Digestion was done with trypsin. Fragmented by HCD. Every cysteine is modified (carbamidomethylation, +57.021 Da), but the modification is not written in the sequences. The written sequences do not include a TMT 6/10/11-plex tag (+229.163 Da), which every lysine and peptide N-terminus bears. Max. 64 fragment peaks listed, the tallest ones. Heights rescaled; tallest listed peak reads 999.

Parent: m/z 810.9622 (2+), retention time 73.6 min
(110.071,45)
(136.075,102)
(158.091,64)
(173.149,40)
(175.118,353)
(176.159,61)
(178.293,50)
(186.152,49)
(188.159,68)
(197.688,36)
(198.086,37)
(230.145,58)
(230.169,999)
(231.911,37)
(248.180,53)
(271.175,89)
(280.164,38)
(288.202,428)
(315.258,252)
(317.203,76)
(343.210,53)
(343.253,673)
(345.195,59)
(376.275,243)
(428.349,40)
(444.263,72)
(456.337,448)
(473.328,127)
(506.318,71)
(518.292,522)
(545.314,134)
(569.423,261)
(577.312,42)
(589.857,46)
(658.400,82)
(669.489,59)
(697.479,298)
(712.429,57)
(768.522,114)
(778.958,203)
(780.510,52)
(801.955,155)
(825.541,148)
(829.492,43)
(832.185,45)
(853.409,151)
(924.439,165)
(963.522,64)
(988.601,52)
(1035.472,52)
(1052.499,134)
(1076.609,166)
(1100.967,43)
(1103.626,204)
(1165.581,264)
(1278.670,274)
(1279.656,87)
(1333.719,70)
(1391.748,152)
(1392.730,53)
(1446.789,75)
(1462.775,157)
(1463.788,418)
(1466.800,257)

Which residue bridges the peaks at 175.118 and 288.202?
The gap comes to 113.084. The residue that fits is leucine or isoleucine (L/I), residue mass 113.084.

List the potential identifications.
1) LLLQAGYDTELR | 99%

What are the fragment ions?
y(1) at 175.118 | y(2) at 288.202 | y(4) at 518.292 | y(7) at 853.409 | y(8) at 924.439 | y(9) at 1052.499 | y(10) at 1165.581 | y(11) at 1278.670 | b(1) at 343.253 | b(2) at 456.337 | b(3) at 569.423 | b(4) at 697.479 | b(5) at 768.522 | b(6) at 825.541 | b(7) at 988.601 | b(8) at 1103.626 | b(10) at 1333.719 | b(11) at 1446.789 | y(1)-NH3 at 158.091 | y(2)-NH3 at 271.175 | y(9)-NH3 at 1035.472 | a(1) at 315.258 | a(4) at 669.489 | precursor-H2O^2 at 801.955 | Imm-Y at 136.075 | tag ion at 230.169

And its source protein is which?
Protein phosphatase 1 regulatory subunit 12C (Ppp1r12c, Q3UMT1, Mus musculus), residues 249 to 260.

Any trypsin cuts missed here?
Count: 0.

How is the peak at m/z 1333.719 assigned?
The ion b(10) gives the peak at m/z 1333.719; it corresponds to the first 10 residues (LLLQAGYDTE), charge 1+.